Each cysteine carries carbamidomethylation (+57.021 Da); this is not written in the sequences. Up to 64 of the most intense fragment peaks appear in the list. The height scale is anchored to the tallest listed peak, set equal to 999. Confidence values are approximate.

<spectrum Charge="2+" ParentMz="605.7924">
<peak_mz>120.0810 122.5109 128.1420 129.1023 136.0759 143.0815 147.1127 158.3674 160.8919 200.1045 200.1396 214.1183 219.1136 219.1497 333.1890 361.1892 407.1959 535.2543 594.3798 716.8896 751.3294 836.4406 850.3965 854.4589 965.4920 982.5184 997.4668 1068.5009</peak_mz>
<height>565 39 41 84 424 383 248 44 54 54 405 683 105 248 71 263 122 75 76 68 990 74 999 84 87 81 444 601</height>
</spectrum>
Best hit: (+43.01)-VAFVSEQMEK
Confidence in the match: 0.80
Observed mass: 1209.570 Da
Fragment ions: 120.0810 Imm-F, 129.1023 y1-H2O, 143.0815 b1, 147.1127 y1, 214.1183 b2, 219.1136 int. AF, 333.1890 a3, 361.1892 b3, 407.1959 y3, 535.2543 y4, 751.3294 y6, 850.3965 y7, 997.4668 y8, 1068.5009 y9

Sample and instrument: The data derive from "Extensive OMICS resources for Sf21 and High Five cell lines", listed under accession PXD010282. Organisms in this study: Spodoptera frugiperda and Trichoplusia ni. Sample conditions: strain: High Five; material: cells; extract: tryptic peptides, high pH reversed-phase prefractionated; method: MaxQuant Andromeda peak list, HCD FTMS. The proteins were cleaved with trypsin. Fragment m/z values are singly charged equivalents where a charge could be assigned, and as recorded otherwise.